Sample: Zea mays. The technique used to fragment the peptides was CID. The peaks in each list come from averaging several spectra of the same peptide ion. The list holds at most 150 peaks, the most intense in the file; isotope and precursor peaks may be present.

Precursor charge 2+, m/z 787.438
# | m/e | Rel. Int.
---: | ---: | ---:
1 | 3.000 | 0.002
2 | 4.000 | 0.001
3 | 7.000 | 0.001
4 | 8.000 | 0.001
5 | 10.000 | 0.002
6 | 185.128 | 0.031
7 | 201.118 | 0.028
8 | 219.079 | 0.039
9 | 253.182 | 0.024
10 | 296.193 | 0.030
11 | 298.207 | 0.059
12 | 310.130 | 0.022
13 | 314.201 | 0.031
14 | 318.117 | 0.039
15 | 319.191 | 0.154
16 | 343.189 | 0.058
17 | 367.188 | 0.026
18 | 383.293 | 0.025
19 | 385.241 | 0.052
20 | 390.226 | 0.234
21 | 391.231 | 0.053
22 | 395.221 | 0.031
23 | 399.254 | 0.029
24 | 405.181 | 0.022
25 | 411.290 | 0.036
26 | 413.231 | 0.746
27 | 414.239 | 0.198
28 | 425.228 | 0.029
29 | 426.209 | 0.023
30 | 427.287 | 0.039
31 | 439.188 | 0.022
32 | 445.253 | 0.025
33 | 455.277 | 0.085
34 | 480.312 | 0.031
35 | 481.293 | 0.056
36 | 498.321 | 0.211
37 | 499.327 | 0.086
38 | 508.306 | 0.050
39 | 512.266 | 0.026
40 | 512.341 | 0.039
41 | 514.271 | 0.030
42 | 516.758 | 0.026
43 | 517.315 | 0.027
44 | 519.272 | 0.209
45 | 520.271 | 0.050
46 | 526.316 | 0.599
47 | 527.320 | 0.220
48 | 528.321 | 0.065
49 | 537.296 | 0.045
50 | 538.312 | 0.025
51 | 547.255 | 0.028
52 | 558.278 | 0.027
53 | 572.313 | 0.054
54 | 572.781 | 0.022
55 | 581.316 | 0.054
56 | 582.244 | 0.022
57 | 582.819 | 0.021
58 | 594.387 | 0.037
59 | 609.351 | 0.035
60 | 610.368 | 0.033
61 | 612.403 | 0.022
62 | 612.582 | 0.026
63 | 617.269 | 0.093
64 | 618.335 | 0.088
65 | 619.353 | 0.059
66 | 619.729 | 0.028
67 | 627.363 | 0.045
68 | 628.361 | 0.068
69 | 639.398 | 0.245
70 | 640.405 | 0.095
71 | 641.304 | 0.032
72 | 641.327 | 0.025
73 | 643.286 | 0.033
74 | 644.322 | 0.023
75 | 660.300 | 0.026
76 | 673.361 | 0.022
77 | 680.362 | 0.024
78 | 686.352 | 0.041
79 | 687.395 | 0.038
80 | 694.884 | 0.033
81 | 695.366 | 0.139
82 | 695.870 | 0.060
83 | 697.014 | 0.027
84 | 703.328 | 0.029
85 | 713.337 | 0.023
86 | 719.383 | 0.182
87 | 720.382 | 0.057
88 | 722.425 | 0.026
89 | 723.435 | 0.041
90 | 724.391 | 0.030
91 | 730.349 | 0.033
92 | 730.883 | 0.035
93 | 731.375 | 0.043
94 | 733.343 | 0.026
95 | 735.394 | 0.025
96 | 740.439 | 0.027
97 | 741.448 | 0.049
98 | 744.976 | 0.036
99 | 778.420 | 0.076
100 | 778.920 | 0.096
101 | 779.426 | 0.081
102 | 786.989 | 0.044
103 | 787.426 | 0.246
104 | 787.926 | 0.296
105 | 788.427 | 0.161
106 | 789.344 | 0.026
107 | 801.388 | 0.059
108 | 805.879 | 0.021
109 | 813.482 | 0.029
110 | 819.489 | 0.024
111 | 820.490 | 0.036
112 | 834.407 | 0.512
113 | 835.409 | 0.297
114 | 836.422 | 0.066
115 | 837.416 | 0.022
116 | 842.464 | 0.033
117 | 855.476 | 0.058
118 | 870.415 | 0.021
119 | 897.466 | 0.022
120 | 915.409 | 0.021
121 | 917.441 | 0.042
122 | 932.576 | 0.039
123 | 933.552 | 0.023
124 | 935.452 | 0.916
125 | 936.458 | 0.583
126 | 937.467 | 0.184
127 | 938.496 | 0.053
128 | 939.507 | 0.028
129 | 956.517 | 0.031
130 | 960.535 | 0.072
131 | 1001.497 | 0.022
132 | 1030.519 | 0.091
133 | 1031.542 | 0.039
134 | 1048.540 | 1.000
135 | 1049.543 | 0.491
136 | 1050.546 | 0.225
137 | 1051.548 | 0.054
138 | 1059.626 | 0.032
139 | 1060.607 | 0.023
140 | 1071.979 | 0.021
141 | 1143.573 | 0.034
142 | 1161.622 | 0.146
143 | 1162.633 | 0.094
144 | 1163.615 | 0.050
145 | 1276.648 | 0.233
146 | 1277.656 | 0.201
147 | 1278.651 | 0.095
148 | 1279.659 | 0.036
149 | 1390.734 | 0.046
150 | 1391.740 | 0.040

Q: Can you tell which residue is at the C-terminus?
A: Lysine (K).

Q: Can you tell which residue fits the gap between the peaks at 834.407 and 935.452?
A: Peak-to-peak difference 101.045; matches threonine (T), residue mass 101.048.

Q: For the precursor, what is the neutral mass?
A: Result 1572.861 Da; calc: (m/z − 1.00728) × 2.

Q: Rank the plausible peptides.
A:
1. IAIDILTDTVEAATK, 0.99

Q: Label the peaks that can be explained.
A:
  319.191 y(3)+
  390.226 y(4)+
  519.272 y(5)+
  618.335 y(6)+
  719.383 y(7)+
  834.407 y(8)+
  935.452 y(9)+
  1048.540 y(10)+
  1161.622 y(11)+
  581.316 y(11)++
  1276.648 y(12)+
  695.366 y(13)++
  730.883 y(14)++
  185.128 b(2)+
  298.207 b(3)+
  413.231 b(4)+
  526.316 b(5)+
  639.398 b(6)+
  740.439 b(7)+
  855.476 b(8)+
  956.517 b(9)+
  917.441 y(9)-H2O+
  1030.519 y(10)-H2O+
  572.313 y(11)-H2O++
  686.352 y(13)-H2O++
  395.221 b(4)-H2O+
  508.306 b(5)-H2O+
  722.425 b(7)-H2O+
  938.496 b(9)-H2O+
  385.241 a(4)+
  498.321 a(5)+
  778.420 p-H2O++
  778.920 p-NH3++
  787.426 p++
  201.118 int. TV
  455.277 int. IDIL
  391.231 y(4)+ isotope
  414.239 b(4)+ isotope
  499.327 a(5)+ isotope
  520.271 y(5)+ isotope
  527.320 b(5)+ isotope
  528.321 b(5)+ 2nd isotope
  640.405 b(6)+ isotope
  695.870 y(13)++ isotope
  720.382 y(7)+ isotope
  731.375 y(14)++ isotope
  779.426 p-NH3++ isotope
  787.926 p++ isotope
  788.427 p++ 2nd isotope
  835.409 y(8)+ isotope
  836.422 y(8)+ 2nd isotope
  837.416 y(8)+ 3rd isotope
  936.458 y(9)+ isotope
  937.467 y(9)+ 2nd isotope
  939.507 b(9)-H2O+ isotope
  1049.543 y(10)+ isotope
  1050.546 y(10)+ 2nd isotope
  1051.548 y(10)+ 3rd isotope
  1162.633 y(11)+ isotope
  1277.656 y(12)+ isotope
  1278.651 y(12)+ 2nd isotope
  1279.659 y(12)+ 3rd isotope

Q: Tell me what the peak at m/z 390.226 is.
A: That's y(4)+ at m/z 390.226, in other words the last 4 residues (AATK), charge 1+.

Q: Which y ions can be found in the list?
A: y3, y4, y5, y6, y7, y8, y9, y10, y11, y12, y13 and y14.

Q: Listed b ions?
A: b2, b3, b4, b5, b6, b7, b8 and b9.